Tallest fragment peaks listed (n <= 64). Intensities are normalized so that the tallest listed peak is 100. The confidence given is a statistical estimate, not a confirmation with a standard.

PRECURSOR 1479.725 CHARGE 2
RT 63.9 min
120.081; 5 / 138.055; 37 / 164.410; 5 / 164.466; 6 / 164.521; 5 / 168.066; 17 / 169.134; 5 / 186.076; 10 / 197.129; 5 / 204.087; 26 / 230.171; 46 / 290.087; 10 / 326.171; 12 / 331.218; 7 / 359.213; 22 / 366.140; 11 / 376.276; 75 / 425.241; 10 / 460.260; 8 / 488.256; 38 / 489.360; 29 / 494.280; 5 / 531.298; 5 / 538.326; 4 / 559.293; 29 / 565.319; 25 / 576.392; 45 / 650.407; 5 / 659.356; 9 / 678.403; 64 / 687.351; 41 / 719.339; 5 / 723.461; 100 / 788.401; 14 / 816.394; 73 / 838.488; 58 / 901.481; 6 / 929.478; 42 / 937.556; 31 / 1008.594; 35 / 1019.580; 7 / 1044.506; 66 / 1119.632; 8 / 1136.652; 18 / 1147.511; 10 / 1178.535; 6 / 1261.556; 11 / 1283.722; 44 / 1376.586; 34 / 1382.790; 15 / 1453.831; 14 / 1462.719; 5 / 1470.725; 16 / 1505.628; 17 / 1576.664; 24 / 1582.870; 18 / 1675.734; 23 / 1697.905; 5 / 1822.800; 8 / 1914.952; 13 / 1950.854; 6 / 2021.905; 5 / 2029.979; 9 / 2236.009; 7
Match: (tmt)-EEAQEIDCNDEAVFQAVDFSLK(tmt), 0.99
Calculated mass: 2957.4370 Da | Share of listed intensity explained: 79%
Peak identities:
723.461,y4
376.276,y1
816.394,b5
1044.506,b7
838.488,y5
230.171,cleaved tag
576.392,y3
1283.722,y9
929.478,b6
687.351,b4
488.256,b2
1008.594,y7
1376.586,b10
937.556,y6
489.360,y2
559.293,b3
1576.664,b12
1675.734,b13
359.213,b1
1136.652,y8
1582.870,y12
1505.628,b11
1470.725,precursor-H2O^2
1382.790,y10
1453.831,y11
788.401,a5
1914.952,y15
1261.556,b9
1147.511,b8
659.356,a4
2029.979,y16
1119.632,y8-NH3
460.260,a2
1822.800,b14
2236.009,b18
331.218,a1
901.481,a6
1950.854,b15
531.298,a3
120.081,imm(F)
2021.905,b16
1697.905,y13

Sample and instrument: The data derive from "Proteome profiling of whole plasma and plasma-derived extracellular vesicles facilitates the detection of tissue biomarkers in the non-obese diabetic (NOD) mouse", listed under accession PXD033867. Sample species: Mus musculus. Sample conditions: strain: NOD; fraction: HiRIEF fraction 01. Digestion enzyme: trypsin. MS/MS on Q Exactive HF, fragmentation by HCD.